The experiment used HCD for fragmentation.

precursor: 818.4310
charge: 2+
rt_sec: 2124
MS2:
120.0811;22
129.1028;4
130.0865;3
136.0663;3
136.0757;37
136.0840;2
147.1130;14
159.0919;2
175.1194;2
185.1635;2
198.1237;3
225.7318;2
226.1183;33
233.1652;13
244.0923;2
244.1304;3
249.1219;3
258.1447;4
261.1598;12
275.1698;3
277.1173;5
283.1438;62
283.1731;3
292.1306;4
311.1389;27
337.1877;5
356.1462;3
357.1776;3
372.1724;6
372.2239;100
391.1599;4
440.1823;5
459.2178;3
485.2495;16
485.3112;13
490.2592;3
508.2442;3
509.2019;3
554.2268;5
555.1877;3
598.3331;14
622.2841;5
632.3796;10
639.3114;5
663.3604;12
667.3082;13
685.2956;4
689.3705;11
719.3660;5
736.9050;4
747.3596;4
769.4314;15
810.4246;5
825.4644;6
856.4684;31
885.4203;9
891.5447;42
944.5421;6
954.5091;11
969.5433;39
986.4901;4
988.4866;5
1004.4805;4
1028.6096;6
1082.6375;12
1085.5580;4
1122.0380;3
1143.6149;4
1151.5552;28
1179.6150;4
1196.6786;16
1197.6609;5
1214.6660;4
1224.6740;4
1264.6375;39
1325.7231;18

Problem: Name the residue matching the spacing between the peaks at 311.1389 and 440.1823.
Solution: A residue mass of 129.0426, that of glutamate (E), matches the observed gap of 129.0434.

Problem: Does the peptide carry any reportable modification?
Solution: No, there is none to report.

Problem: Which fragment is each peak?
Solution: 147.1130 is y1; 275.1698 is y2; 372.2239 is y3; 485.3112 is y4; 632.3796 is y5; 769.4314 is y6; 856.4684 is y7; 969.5433 is y8; 1082.6375 is y9; 1196.6786 is y10; 1325.7231 is y11; 663.3604 is y11++; 736.9050 is y12++; 311.1389 is b2; 440.1823 is b3; 554.2268 is b4; 667.3082 is b5; 1004.4805 is b8; 1151.5552 is b9; 1264.6375 is b10; 129.1028 is y1-H2O; 130.0865 is y1-NH3; 258.1447 is y2-NH3; 283.1438 is a2; 639.3114 is a5; 198.1237 is int(PQ-CO); 226.1183 is int(PQ); 233.1652 is int(FL-CO); 244.0923 is int(EN); 249.1219 is int(FE-CO); 261.1598 is int(FL); 277.1173 is int(FE); 357.1776 is int(ENL); 391.1599 is int(FEN); 485.2495 is int(LSHF); 120.0811 is F immonium; 136.0757 is Y immonium

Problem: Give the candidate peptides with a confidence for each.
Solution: YFENLLSHFLPQK
Certainty: 0.99

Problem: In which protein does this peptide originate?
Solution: NmrA-like family domain-containing protein 1 (NMRAL1, Q9HBL8), residues 155 to 167.